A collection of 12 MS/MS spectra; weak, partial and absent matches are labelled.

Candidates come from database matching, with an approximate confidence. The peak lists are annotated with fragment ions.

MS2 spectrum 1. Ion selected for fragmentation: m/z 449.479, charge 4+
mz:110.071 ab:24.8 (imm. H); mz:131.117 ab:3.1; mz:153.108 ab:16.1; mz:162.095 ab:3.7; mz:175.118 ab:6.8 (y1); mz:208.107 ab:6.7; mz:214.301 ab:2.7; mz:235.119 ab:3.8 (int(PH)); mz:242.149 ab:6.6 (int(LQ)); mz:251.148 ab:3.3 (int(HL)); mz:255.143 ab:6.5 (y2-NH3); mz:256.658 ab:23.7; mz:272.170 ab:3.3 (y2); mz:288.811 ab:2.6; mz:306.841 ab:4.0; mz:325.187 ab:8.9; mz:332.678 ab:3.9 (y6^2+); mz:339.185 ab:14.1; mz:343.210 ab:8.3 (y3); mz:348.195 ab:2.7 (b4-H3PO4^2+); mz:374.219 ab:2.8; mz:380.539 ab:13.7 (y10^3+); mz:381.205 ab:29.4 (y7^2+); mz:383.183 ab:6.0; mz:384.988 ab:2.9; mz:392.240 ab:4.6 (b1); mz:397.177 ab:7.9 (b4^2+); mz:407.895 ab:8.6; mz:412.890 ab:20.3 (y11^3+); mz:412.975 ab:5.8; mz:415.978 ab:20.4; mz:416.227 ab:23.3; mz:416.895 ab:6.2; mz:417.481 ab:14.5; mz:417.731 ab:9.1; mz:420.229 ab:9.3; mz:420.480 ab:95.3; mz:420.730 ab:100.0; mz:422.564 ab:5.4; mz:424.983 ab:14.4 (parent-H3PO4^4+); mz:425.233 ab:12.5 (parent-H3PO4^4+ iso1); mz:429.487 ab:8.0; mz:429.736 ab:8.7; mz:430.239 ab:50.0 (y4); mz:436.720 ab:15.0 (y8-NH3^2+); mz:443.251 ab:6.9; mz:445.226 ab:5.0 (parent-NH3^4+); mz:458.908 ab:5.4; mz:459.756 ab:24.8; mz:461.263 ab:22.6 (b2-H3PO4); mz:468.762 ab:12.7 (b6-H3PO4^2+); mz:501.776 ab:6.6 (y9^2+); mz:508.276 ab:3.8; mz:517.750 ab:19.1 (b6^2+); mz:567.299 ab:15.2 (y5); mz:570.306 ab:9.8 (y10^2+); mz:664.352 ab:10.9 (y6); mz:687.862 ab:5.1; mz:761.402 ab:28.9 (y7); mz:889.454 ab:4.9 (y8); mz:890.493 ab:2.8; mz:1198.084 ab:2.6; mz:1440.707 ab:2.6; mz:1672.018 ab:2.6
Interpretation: [iTRAQ8plex]-SS[Phospho]PHLQPPHSAPR (0.98)

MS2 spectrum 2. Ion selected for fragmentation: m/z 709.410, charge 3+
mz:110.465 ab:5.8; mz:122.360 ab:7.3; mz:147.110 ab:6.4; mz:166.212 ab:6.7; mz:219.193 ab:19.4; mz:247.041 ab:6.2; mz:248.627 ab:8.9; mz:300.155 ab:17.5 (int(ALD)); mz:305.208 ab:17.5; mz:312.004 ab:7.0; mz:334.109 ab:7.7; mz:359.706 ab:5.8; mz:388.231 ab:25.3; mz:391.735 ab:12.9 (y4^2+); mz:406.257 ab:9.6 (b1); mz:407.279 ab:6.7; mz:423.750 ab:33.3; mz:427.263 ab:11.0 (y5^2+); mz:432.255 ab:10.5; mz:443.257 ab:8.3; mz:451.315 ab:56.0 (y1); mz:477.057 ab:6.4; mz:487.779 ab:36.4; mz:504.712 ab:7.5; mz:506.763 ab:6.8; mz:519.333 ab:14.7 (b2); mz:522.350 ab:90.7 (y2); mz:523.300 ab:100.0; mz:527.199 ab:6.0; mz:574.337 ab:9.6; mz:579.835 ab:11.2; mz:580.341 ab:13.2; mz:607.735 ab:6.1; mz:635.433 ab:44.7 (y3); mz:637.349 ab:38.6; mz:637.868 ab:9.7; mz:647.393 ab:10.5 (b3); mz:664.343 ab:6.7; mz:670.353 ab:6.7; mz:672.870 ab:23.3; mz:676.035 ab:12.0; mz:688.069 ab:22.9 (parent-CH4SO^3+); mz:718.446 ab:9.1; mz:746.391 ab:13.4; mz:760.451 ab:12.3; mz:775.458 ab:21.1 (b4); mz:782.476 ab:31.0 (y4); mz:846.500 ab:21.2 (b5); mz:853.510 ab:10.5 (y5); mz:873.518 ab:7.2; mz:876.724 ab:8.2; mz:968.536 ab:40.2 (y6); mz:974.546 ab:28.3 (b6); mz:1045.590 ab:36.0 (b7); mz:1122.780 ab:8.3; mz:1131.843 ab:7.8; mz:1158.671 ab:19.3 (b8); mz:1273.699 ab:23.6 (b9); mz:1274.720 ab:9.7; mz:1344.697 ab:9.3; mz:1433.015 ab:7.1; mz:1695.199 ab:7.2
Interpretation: [iTRAQ8plex]-TLQQAQALDAM[Oxidation]LAK[iTRAQ8plex] (0.99)

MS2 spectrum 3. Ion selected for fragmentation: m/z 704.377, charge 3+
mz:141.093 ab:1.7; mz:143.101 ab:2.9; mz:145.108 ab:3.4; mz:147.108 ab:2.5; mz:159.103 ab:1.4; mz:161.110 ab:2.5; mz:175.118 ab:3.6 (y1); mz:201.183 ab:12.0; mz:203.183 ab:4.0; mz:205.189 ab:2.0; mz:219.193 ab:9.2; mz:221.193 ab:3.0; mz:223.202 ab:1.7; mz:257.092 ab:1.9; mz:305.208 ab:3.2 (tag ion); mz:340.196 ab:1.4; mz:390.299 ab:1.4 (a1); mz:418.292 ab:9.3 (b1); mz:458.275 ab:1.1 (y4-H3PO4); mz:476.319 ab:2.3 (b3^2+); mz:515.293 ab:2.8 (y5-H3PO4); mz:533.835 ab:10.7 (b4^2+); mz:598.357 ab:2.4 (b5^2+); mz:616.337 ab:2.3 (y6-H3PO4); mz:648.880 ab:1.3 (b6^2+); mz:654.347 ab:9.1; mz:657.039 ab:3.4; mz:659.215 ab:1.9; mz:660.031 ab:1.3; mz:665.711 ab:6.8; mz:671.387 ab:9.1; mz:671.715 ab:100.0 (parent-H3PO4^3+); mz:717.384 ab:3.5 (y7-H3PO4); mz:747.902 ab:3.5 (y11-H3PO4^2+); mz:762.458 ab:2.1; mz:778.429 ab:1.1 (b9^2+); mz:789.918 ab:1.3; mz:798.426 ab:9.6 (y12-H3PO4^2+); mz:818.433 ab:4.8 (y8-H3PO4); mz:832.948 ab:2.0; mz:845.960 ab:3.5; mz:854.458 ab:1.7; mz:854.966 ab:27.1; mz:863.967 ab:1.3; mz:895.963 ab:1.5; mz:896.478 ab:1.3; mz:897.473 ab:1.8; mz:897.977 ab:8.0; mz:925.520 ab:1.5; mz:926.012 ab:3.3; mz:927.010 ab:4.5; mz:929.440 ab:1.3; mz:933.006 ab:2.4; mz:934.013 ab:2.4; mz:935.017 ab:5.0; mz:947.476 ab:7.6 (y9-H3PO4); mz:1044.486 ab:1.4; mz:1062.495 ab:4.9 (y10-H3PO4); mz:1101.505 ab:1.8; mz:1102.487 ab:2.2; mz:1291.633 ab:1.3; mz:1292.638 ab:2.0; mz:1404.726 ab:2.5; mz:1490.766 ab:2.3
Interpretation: [iTRAQ8plex]-LTK[iTRAQ8plex]DETTTGTLS[Phospho]R (0.65); else [iTRAQ8plex]-LTK[iTRAQ8plex]DETTTGT[Phospho]LSR (0.30)
The fragments leave the site open.

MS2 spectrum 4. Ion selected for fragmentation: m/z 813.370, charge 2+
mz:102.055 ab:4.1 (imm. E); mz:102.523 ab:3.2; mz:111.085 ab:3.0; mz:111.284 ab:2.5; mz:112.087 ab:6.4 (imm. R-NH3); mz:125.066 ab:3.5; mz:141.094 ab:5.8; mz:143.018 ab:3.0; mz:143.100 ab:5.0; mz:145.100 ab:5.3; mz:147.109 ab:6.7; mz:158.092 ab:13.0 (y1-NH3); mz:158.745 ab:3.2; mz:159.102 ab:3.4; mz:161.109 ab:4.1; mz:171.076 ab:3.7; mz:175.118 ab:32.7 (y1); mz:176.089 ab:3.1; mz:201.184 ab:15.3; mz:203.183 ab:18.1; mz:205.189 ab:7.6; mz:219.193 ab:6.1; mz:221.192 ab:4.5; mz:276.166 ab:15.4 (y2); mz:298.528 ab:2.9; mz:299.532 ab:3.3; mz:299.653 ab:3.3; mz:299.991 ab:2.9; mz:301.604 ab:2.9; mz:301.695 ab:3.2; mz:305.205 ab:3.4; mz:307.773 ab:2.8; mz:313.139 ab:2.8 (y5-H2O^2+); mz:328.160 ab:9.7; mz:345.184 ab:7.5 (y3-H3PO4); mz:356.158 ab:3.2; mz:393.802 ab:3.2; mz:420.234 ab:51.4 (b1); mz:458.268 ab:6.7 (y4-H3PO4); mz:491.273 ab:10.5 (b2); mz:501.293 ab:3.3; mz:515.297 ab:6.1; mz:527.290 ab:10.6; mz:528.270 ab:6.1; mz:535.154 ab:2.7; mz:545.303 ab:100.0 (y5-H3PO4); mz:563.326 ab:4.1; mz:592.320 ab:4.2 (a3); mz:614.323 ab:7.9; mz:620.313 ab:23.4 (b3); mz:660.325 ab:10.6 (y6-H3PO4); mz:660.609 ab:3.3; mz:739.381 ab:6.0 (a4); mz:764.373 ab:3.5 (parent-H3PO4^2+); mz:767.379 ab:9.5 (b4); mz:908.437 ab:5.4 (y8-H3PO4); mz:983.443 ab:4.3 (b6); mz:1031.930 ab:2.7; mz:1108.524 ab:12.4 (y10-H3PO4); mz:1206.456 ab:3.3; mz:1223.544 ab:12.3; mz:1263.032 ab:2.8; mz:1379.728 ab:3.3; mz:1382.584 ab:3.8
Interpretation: [iTRAQ8plex]-DAEFTDSLS[Phospho]TR (0.95)

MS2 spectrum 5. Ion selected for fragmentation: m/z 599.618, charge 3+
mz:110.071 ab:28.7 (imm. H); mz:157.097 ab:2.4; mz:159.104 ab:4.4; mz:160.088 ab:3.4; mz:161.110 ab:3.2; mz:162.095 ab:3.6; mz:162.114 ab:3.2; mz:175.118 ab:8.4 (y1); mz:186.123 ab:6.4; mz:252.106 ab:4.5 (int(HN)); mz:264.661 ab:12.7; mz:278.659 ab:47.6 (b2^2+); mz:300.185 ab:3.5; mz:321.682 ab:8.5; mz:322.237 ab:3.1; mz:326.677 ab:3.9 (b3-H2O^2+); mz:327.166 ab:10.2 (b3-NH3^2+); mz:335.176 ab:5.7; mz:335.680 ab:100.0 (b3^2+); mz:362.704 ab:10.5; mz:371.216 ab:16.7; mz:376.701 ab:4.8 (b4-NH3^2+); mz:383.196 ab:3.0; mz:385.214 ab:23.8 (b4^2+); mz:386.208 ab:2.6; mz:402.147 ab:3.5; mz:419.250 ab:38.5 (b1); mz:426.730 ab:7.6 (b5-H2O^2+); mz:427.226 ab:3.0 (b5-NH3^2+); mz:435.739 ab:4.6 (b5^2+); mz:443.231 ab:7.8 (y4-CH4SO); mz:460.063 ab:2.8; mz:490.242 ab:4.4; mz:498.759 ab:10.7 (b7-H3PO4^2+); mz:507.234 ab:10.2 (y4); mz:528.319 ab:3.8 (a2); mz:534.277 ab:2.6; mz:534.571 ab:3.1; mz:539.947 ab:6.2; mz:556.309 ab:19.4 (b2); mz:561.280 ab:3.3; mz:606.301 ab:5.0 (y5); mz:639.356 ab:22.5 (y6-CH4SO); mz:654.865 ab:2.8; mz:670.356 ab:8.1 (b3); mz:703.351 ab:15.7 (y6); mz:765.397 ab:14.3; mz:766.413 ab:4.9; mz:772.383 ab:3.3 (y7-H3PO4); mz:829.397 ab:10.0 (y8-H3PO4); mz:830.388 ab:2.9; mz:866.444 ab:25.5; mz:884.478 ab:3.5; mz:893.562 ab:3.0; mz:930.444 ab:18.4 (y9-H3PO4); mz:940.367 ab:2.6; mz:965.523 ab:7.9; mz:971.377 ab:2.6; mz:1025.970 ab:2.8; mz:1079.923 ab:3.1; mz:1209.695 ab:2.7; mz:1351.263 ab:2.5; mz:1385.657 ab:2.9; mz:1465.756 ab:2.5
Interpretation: [iTRAQ8plex]-NHNVTGS[Phospho]PVAM[Oxidation]NR (0.98)

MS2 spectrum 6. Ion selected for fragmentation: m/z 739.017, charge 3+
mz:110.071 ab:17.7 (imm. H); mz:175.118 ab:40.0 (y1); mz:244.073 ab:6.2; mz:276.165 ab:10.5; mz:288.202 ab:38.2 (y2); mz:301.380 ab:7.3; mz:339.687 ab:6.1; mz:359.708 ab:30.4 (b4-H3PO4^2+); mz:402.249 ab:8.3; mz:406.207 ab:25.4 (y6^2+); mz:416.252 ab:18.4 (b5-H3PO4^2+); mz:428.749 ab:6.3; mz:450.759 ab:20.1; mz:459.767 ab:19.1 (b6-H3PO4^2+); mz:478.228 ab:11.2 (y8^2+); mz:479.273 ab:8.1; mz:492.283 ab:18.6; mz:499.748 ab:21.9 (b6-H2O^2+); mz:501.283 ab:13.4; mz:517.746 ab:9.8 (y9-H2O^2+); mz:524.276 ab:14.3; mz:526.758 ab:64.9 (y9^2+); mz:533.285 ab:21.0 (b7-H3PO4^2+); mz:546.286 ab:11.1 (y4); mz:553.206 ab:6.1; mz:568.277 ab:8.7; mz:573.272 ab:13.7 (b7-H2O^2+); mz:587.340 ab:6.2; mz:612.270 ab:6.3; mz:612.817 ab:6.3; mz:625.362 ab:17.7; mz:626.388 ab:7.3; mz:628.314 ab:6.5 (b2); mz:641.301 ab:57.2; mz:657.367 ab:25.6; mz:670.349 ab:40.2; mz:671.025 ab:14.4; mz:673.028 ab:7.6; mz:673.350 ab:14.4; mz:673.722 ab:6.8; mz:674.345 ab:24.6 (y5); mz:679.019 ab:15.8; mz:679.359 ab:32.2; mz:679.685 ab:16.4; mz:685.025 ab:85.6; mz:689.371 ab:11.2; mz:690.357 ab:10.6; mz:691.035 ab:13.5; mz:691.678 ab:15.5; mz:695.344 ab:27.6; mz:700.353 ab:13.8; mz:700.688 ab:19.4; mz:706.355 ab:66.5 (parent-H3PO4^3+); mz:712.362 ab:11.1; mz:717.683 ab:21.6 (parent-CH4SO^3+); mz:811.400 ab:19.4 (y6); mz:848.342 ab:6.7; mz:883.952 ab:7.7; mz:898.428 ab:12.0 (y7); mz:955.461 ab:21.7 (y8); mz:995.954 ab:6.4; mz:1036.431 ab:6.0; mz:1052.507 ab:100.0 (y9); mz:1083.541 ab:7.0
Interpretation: [iTRAQ8plex]-RS[Phospho]TSLSM[Oxidation]PGSHQEELR (0.55); else [iTRAQ8plex]-RSTS[Phospho]LSM[Oxidation]PGSHQEELR (0.30); else [iTRAQ8plex]-RST[Phospho]SLSM[Oxidation]PGSHQEELR (0.10)
The fragments leave the site open.

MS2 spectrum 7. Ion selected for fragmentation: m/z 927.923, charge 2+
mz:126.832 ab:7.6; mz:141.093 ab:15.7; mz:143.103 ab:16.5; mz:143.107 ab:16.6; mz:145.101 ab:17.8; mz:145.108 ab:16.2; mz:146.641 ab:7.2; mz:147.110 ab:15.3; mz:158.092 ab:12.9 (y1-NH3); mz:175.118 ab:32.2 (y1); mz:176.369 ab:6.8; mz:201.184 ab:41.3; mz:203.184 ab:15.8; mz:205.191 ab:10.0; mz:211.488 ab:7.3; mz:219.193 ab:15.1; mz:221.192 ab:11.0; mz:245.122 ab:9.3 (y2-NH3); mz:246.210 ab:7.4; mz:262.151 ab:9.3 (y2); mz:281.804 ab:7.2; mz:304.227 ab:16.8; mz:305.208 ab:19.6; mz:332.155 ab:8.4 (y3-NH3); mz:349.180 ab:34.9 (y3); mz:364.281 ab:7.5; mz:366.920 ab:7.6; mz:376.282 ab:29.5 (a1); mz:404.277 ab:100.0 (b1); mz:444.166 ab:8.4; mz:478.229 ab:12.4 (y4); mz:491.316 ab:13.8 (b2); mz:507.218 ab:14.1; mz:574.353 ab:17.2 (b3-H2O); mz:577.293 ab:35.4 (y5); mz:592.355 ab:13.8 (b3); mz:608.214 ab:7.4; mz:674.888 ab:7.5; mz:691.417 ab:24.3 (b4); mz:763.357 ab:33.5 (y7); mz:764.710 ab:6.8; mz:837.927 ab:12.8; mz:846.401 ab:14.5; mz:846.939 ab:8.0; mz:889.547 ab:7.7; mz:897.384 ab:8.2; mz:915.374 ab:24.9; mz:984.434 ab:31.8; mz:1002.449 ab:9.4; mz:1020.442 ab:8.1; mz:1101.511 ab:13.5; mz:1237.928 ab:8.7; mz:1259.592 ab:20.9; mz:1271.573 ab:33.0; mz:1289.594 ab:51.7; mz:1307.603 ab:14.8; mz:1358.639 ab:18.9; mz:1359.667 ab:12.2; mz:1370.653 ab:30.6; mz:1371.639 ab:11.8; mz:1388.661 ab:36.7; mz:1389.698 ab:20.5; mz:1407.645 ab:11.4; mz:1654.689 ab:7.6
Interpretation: [iTRAQ8plex]-VSTVSS[Phospho]M[Oxidation]GEVESSR (0.50); else [iTRAQ8plex]-VSTVS[Phospho]SM[Oxidation]GEVESSR (0.50)
The fragments leave the site open.

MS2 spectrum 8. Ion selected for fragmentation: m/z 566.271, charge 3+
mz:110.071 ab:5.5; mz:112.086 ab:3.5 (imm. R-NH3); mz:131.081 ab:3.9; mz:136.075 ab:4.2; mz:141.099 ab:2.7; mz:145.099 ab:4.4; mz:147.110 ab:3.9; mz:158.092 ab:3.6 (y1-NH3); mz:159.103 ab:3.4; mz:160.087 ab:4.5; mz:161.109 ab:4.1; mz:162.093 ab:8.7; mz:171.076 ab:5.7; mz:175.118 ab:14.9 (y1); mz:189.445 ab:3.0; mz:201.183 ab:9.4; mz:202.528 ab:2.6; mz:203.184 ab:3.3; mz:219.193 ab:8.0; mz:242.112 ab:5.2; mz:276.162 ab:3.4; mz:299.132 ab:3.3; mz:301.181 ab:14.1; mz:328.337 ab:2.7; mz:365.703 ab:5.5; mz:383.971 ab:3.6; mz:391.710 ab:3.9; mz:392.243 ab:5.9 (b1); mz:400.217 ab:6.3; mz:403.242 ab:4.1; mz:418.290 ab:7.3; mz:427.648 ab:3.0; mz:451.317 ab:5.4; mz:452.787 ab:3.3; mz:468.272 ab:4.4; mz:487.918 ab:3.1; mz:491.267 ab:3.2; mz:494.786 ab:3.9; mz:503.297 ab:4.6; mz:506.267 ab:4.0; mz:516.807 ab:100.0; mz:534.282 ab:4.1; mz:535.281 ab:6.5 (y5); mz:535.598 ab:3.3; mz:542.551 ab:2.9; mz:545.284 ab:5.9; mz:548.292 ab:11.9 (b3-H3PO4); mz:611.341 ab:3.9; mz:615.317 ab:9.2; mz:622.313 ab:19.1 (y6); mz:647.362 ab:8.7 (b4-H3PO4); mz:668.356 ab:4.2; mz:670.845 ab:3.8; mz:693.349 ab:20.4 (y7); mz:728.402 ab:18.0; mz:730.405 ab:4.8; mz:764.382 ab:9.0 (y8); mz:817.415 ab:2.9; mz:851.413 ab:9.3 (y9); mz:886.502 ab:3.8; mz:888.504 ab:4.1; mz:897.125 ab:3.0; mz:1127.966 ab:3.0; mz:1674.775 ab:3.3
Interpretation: [iTRAQ8plex]-SSS[Phospho]VTSAASSSVSR (0.50); else [iTRAQ8plex]-SS[Phospho]SVTSAASSSVSR (0.35); else [iTRAQ8plex]-SSSVT[Phospho]SAASSSVSR (0.10)
The fragments leave the site open.

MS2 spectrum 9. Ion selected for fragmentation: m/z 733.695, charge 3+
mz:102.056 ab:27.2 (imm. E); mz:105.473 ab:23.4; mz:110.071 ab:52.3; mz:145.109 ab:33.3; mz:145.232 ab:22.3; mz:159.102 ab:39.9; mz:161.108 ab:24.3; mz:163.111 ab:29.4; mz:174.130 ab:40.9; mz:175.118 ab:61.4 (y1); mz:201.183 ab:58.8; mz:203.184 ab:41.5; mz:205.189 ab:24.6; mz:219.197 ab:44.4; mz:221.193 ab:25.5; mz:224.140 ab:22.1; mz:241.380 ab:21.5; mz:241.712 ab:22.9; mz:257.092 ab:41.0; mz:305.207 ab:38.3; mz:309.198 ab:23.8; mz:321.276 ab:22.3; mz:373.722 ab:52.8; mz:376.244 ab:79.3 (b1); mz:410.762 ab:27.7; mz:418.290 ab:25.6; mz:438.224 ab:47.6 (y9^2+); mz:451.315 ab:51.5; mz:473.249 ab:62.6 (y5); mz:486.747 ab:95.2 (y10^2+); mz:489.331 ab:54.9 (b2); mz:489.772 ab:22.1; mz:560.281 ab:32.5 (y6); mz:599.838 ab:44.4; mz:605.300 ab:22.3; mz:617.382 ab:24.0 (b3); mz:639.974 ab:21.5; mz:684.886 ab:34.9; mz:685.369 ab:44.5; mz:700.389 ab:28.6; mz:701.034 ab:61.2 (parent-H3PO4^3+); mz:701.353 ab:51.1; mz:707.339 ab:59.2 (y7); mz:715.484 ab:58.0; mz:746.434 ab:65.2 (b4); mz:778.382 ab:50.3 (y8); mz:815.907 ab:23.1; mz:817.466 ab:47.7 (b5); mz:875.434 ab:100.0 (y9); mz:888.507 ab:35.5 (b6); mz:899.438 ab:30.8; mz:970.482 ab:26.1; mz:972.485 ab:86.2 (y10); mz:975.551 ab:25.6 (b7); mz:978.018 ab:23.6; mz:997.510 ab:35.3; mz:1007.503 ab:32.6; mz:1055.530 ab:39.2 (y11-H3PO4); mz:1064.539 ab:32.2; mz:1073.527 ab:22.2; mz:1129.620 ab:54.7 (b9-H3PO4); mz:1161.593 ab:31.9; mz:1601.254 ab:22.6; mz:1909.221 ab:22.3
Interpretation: [iTRAQ8plex]-AIQEAASAT[Phospho]PPAFSPGGSR (0.55); else [iTRAQ8plex]-AIQEAAS[Phospho]ATPPAFSPGGSR (0.45)
The fragments leave the site open.

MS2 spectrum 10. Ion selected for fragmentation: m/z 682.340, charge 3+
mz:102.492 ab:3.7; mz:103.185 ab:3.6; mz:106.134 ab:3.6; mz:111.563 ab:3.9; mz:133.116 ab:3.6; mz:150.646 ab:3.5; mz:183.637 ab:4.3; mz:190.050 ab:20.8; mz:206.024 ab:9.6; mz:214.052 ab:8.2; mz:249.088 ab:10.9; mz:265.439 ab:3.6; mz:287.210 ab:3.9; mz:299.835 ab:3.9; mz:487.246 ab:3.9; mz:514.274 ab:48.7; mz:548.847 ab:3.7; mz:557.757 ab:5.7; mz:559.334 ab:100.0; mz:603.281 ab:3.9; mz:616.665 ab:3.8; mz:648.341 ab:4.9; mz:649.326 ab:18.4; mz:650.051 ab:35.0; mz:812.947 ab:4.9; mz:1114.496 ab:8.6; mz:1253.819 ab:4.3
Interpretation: not identified

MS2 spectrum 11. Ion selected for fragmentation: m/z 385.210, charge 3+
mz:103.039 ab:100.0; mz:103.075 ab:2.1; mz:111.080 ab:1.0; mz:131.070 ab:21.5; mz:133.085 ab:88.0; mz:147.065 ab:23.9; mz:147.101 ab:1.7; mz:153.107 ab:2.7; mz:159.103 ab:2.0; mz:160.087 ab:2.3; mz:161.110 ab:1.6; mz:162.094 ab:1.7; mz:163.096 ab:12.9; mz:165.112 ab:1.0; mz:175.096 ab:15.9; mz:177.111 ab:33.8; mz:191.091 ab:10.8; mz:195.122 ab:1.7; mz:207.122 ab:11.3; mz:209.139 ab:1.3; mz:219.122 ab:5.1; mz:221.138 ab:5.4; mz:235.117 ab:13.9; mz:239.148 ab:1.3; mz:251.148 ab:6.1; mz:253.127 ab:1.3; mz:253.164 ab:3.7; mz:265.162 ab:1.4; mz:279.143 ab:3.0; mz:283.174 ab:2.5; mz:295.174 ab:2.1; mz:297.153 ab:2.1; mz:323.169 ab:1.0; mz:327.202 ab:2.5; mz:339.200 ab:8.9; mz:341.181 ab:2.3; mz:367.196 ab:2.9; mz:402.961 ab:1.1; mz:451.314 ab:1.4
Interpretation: not identified

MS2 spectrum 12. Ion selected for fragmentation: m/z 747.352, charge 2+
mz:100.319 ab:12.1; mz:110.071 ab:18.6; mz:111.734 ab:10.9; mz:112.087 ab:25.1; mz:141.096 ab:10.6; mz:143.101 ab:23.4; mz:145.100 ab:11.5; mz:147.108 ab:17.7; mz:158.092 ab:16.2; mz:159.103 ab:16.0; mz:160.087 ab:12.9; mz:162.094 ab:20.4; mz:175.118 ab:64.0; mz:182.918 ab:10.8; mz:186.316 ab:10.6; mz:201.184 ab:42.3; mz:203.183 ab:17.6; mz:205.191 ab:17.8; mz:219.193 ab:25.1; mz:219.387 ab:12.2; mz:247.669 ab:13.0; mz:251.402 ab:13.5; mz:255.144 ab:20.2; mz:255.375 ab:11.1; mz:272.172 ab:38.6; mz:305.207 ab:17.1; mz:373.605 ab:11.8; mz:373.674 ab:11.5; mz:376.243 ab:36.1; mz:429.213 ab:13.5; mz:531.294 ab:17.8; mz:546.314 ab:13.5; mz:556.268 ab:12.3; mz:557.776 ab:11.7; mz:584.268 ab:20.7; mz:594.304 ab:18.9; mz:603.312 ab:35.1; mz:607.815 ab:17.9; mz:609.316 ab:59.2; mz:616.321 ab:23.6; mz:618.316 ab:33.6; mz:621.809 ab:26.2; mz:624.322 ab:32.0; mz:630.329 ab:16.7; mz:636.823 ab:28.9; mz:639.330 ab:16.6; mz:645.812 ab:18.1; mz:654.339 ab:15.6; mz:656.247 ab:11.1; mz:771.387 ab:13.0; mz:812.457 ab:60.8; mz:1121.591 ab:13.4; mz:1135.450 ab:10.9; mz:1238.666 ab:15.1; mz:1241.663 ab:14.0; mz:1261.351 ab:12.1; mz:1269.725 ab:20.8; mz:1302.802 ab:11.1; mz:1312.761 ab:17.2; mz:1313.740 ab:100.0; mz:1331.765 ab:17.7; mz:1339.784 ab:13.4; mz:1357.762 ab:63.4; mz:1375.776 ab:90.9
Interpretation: none found

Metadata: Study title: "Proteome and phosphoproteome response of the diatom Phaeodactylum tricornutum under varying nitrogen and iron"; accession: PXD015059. The sample comes from Phaeodactylum tricornutum. Proteins were digested with trypsin. Spectra from LTQ Orbitrap Velos.